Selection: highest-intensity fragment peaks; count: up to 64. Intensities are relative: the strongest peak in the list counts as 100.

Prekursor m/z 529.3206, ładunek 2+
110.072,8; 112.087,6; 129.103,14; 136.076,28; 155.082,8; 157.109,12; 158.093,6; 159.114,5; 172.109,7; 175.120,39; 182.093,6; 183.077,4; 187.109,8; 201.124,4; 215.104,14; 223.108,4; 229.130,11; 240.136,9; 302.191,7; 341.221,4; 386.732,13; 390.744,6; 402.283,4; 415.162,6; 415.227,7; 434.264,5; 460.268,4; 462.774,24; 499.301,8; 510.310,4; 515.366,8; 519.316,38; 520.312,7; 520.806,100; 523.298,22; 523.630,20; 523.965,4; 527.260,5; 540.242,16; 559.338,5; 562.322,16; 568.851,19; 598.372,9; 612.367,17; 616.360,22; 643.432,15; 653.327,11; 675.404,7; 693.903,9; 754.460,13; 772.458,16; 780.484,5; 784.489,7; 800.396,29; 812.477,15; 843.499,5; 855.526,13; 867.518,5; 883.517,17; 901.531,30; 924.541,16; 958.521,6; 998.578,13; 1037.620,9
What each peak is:
- y1 +R, 175.120
- y5, 499.301
- y6 +V, 598.372
- y8 +GV, 754.460
- y9 +F, 901.531
- b4, 460.268
- b5 +V, 559.338
- b6 +G, 616.360
- b8 +PV, 812.477
- b9 +A, 883.517
- y1-H2O, 157.109
- y1-NH3, 158.093
- y2-NH3, 229.130
- a8, 784.489
- a9, 855.526
- p-H2O++, 520.312
- p-NH3++, 520.806
- Imm-R-NH3, 112.087
Proposed peptides:
* RFGVVGPVAR 0.99
Mods: none
Formula: C48H80N16O11
Error: +7.0 ppm
Share of listed intensity explained: 39%
Cleavages seen: 7 of 9
Protein match: Carbon monoxide-induced hydrogenase CooH, putative (DVU_2291, Q729Q8)
Location: 216-225
Organism: Nitratidesulfovibrio vulgaris
Probably mixed in: QAYSVLGSHQLVKR/3 at m/z 529.30, with y3 402.283, y4 515.366, y5 643.432, y6 780.484, y7 867.518, y8 924.541, y9 1037.620

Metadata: The study's record names Nitratidesulfovibrio vulgaris str. Hildenborough and Methanococcus maripaludis S2. The protein sample was treated with trypsin for digestion. Fragmentation was carried out by HCD, with Orbitrap Exploris 480 as the instrument.